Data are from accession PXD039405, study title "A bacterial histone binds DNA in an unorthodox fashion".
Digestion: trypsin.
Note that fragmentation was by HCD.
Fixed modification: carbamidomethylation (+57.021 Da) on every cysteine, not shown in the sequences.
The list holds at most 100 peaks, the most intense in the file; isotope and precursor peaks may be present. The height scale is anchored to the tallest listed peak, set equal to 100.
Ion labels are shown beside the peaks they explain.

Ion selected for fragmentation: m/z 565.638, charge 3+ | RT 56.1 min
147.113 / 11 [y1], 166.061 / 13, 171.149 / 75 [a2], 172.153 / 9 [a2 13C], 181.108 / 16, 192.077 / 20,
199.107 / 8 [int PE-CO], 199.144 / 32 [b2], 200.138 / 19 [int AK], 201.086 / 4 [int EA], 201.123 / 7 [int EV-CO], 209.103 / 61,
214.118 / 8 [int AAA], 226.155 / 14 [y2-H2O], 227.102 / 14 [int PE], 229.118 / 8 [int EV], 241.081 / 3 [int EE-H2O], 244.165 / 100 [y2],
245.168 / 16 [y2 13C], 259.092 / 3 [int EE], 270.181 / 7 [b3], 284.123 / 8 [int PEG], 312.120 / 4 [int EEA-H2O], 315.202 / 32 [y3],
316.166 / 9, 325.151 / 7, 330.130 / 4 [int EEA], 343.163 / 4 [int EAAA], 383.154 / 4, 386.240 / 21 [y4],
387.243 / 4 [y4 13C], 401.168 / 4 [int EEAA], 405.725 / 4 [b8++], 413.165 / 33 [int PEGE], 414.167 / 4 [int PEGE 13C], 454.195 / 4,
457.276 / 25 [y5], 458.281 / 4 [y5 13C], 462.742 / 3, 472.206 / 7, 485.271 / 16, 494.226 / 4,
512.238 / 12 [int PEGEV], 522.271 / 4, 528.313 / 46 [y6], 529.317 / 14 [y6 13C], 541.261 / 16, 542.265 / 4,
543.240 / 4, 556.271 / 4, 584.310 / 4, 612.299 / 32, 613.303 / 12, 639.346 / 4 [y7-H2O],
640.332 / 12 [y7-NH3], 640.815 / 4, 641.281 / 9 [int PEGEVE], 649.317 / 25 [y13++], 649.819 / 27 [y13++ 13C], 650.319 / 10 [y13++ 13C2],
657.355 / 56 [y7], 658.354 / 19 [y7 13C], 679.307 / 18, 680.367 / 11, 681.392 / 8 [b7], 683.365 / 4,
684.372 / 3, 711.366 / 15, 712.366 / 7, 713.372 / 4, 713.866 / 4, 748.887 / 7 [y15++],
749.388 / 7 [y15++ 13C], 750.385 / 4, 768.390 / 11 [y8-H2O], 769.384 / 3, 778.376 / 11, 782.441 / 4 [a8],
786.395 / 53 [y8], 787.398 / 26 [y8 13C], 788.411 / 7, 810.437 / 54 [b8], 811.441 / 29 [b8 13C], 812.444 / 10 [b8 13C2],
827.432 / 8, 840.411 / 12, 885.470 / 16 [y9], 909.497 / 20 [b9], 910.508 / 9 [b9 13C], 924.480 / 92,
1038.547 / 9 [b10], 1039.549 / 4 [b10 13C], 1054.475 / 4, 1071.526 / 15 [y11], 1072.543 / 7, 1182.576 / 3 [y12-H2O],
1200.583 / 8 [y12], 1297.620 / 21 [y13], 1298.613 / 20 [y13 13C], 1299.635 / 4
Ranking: {"VVAKPEGEVEEAAAAPK": "high"}
Chemical formula: C74H123N19O26; Calculated monoisotopic mass: 1693.8887 Da; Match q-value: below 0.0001; Precursor neutral mass: 1693.892 Da